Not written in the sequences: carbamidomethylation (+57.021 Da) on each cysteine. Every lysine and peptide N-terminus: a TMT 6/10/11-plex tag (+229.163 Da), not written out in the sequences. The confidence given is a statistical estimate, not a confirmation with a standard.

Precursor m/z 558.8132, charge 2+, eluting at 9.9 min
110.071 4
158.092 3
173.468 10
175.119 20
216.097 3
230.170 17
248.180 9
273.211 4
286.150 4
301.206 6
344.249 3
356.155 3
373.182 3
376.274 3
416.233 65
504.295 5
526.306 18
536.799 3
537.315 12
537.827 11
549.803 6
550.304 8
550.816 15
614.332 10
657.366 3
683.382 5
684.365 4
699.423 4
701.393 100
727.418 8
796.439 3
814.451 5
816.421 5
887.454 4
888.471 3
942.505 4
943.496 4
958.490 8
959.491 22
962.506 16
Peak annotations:
* 158.092 = y1-NH3
* 175.119 = y1
* 216.097 = internal-SQ
* 230.170 = tag ion
* 273.211 = a1
* 286.150 = y2-NH3
* 301.206 = b1
* 373.182 = y3-NH3
* 416.233 = b2
* 549.803 = precursor-H2O^2
* 550.304 = precursor-NH3^2
* 614.332 = b4
* 683.382 = y6-H2O
* 684.365 = y6-NH3
* 699.423 = a5
* 701.393 = y6
* 727.418 = b5
* 796.439 = b6-H2O
* 814.451 = b6
* 816.421 = y7
* 942.505 = b7
Suggested sequence: ADPTLSQR - 99%
Mods: only the fixed ones
Calculated mass: 1115.6138 Da
Bond coverage: 6 of 7
Organism: Chaetomium thermophilum
Observed mass: 1115.612 Da
Order taken from the database: P3-T4

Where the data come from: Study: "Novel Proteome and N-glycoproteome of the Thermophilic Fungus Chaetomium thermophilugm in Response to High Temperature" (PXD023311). The sample was sourced from Thermochaetoides thermophila. The sample: strain: CGMCC 3.17990; material: mycelium; medium: CCM medium; time: 3 days growth; temperature: 30, 50 and 55 °C mixed in one TMT set; fraction: 13. Digestion of the proteins employed trypsin. MS/MS on Q Exactive Plus, fragmentation by HCD.